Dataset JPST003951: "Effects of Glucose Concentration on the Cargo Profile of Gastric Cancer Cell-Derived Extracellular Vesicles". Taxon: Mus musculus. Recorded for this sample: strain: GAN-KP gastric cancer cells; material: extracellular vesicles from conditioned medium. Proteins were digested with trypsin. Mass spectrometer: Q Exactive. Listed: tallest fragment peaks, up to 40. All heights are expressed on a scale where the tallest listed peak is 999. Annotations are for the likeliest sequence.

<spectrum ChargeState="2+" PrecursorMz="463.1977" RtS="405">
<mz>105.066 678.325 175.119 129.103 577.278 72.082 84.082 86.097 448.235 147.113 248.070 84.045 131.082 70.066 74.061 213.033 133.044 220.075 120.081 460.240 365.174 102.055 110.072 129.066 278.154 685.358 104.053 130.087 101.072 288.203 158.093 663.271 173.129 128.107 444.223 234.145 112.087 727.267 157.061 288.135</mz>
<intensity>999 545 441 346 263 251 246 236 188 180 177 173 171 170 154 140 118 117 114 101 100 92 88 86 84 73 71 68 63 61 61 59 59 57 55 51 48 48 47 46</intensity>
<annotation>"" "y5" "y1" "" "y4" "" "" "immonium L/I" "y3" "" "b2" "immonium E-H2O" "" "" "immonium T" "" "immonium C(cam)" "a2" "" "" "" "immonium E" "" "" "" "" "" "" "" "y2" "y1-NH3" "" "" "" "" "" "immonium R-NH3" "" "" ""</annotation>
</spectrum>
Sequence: SC[Carbamidomethyl]TEC[Carbamidomethyl]IR
Confidence in the match: high
Formula: C34H60N12O14S2
Calculated mass: 924.3793 Da
Precursor mass error: +1.6 ppm
Intensity explained: 41%
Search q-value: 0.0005
From protein: Integrin beta-4 (Itgb4, A2A863)
Protein positions: 38-44
Stretches of unproven order: S1-C2